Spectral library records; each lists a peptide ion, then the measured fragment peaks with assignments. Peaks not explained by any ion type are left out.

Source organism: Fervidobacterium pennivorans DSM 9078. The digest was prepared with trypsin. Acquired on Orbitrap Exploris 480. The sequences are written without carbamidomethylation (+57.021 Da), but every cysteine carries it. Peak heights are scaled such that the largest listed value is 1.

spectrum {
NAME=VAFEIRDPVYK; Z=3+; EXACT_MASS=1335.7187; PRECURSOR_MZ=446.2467
120.081   0.76 = immonium F
129.102   0.57 = y1-H2O
130.086   0.39 = y1-NH3
136.076   1.00 = immonium Y
143.118   0.69 = a2
147.113   0.62 = y1
171.113   0.28 = b2
191.118   0.18 = int. AF-CO
197.128   0.11 = int. PV
219.113   0.11 = int. AF
277.118   0.06 = int. FE
292.166   0.11 = y2-H2O
310.176   0.63 = y2
385.218   0.07 = int. IRD
506.297   0.40 = y4
510.280   0.06 = y8++
583.814   0.24 = y9++
619.331   0.25 = y10++
890.509   0.06 = y7
900.493   0.23 = a8
928.489   0.38 = b8
1019.556   0.09 = y8
}
How sure: 0.99

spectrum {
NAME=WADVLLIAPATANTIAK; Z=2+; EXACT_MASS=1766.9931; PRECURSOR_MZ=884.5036
129.102   0.40 = y1-H2O
130.086   0.08 = y1-NH3
147.113   0.18 = y1
159.092   0.34 = immonium W
213.160   0.11 = int. VL
226.119   0.14 = int. ATA-H2O
227.175   0.10 = int. LL
230.129   0.07 = a2
244.129   0.14 = int. ATA
258.124   0.16 = b2
286.139   0.16 = int. ADV
326.244   0.07 = int. VLL
328.188   0.13 = int. DVL
373.151   0.52 = b3
399.225   0.22 = int. ADVL
441.272   0.09 = int. DVLL
444.227   0.19 = a4
455.226   0.07 = int. PATAN
472.219   0.15 = b4
546.327   0.11 = y5
556.273   0.08 = int. PATANT
557.308   0.13 = a5
583.349   0.07 = y12-H2O++
585.303   0.26 = b5
617.360   0.09 = y6
698.388   0.19 = b6
718.403   0.09 = y7
886.499   1.00 = y9
957.536   0.92 = y10
1070.620   0.55 = y11
1183.707   0.37 = y12
1296.796   0.18 = y13
}
How sure: 0.99

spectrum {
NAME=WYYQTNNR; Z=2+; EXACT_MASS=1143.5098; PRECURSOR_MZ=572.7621
136.076   0.29 = immonium Y
158.093   0.03 = y1-NH3
159.092   0.58 = immonium W
175.119   0.19 = y1
272.137   0.04 = y2-NH3
289.163   0.03 = y2
292.128   0.04 = int. YQ
322.155   0.47 = a2
350.151   0.08 = b2
403.210   0.07 = y3
487.229   0.03 = y4-NH3
504.253   0.23 = y4
614.304   0.03 = y5-H2O
615.283   0.08 = y5-NH3
632.310   0.30 = y5
778.347   0.07 = y6-NH3
795.374   1.00 = y6
958.438   0.43 = y7
}
How sure: 0.99

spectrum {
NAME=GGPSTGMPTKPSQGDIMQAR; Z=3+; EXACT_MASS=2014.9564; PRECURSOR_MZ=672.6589
175.119   0.15 = y1
212.103   0.09 = b3
281.124   0.05 = b4-H2O
290.117   0.21 = int. TGM
327.203   0.31 = int. PTK
382.172   0.05 = b5-H2O
505.254   0.06 = y4
551.768   0.09 = y10++
615.815   0.13 = y11++
618.338   0.10 = y5
714.866   0.41 = y13++
780.386   0.05 = y14++
790.390   0.11 = y7
808.895   0.11 = y15++
859.418   0.15 = y16++
1005.482   0.10 = y9
1102.529   1.00 = y10
1428.718   0.05 = y13
}
How sure: 0.99

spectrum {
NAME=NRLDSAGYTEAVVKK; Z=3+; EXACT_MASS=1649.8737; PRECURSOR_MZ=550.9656
129.102   0.40 = y1-H2O
130.086   0.08 = y1-NH3
136.076   1.00 = immonium Y
147.113   0.13 = y1
193.097   0.10 = int. GY-CO
203.104   0.06 = int. TE-CO
221.092   0.03 = int. GY
228.171   0.11 = int. VK
231.097   0.07 = int. TE
237.124   0.03 = int. YT-CO
257.198   0.04 = y2-H2O
265.119   0.03 = int. YT
271.150   0.03 = b2
275.208   0.20 = y2
300.156   0.06 = int. EAV
302.135   0.06 = int. TEA
328.210   0.05 = y6-H2O++
374.276   0.13 = y3
387.740   0.07 = y7++
401.204   0.06 = int. TEAV
469.274   0.04 = y8++
473.344   0.10 = y4
480.728   0.04 = b9-H2O++
489.735   0.05 = b9++
499.262   0.11 = b4
544.381   0.24 = y5
544.961   0.06 = precursor-H2O+++
568.286   0.08 = b5-H2O
580.770   0.03 = b11-H2O++
586.294   0.21 = b5
629.333   0.07 = a6
655.413   0.04 = y6-H2O
657.331   0.16 = b6
673.425   0.25 = y6
686.355   0.06 = a7
714.353   0.80 = b7
774.470   0.35 = y7
849.424   0.13 = a8
877.415   0.26 = b8
937.538   0.04 = y8
960.449   0.05 = b9-H2O
978.464   0.05 = b9
994.556   0.09 = y9
1178.545   0.03 = b11
}
How sure: 0.98